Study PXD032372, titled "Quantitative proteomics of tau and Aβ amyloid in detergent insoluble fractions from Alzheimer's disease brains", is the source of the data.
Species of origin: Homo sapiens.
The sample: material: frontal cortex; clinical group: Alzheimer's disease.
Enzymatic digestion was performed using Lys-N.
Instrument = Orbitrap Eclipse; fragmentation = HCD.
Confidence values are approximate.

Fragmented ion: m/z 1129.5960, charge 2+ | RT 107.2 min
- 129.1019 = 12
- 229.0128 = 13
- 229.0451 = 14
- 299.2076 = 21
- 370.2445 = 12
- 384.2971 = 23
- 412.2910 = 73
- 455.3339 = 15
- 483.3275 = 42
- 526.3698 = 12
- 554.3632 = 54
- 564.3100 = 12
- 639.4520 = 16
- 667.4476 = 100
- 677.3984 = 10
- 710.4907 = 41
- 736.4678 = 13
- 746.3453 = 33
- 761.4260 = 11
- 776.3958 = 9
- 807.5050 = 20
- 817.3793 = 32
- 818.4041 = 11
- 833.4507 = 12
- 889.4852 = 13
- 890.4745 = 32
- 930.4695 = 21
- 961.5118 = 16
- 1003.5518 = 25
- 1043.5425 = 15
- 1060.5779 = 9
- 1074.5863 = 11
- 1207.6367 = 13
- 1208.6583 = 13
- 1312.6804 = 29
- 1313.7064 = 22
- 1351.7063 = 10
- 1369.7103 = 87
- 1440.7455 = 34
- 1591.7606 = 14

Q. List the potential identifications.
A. {"KGLIAAIC[Trioxidation]AGPTALLAHEIGFGS": 0.90}

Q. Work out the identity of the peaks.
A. 299.2076: b3, 384.2971: a4, 412.2910: b4, 455.3339: a5, 483.3275: b5, 526.3698: a6, 554.3632: b6, 639.4520: a7, 667.4476: b7, 746.3453: y7, 817.3793: y8, 889.4852: b9, 930.4695: y9, 1043.5425: b11, 1312.6804: y13, 1351.7063: y14-H2O, 1369.7103: y14, 1440.7455: y15, 1591.7606: y16

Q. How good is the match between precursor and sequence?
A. Calculation gives m/z 1129.5961, hence an error of -0.1 ppm.

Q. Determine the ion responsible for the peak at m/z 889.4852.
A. The ion b9 gives the peak at m/z 889.4852; it corresponds to the first 9 residues (KGLIAAICA), charge 1+.

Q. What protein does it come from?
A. Parkinson disease protein 7 (PARK7, Q99497), residues 99 to 121.

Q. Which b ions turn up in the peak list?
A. b3, b4, b5, b6, b7, b9 and b11.